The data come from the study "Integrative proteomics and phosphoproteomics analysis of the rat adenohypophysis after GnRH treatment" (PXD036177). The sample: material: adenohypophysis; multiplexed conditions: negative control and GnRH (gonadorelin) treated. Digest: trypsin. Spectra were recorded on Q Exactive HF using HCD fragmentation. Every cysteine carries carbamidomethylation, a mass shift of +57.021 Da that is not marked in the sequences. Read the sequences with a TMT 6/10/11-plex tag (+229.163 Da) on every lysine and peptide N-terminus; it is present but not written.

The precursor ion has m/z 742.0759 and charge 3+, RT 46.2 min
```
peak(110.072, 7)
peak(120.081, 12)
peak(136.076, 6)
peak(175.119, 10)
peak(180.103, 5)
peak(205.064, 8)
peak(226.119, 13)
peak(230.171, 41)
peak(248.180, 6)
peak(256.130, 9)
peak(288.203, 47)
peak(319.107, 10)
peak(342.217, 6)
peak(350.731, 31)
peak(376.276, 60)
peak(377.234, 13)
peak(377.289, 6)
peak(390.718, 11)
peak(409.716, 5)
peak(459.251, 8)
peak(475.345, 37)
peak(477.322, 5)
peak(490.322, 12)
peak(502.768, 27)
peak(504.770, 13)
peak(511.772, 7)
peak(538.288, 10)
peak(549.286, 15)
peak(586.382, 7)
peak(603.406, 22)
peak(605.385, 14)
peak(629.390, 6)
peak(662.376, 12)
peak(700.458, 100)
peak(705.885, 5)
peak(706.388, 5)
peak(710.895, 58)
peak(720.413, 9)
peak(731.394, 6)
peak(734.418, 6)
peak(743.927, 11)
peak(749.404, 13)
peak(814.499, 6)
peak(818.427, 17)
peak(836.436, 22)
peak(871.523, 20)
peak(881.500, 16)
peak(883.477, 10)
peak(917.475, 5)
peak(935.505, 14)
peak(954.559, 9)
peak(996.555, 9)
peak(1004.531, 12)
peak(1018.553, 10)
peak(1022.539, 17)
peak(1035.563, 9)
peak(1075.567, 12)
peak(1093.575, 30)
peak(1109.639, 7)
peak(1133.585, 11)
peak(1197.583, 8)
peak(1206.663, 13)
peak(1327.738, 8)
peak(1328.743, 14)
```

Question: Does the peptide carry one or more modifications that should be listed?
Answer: Yes. Mods: oxidation on M11.

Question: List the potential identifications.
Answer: FGDLSSVSAIM[+15.9949]GNPQVK
Confidence: 0.99

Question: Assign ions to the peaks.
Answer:
700.458 → y4
376.276 → y1
230.171 → tag ion
475.345 → y2
350.731 → y4++
1093.575 → b9
836.436 → b6
603.406 → y3
871.523 → y6
1022.539 → b8
818.427 → b6-H2O
549.286 → b3
935.505 → b7
226.119 → internal-PQ
1206.663 → b10
749.404 → b5
120.081 → imm(F)
1075.567 → b9-H2O
662.376 → b4
1004.531 → b8-H2O
1018.553 → y7
319.107 → internal-M[+15.9949]GN
954.559 → y7-CH4SO
205.064 → internal-M[+15.9949]G
586.382 → y3-NH3
731.394 → b5-H2O
814.499 → y5
342.217 → y4-NH3++

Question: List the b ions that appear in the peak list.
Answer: b3, b4, b5, b6, b7, b8, b9 and b10.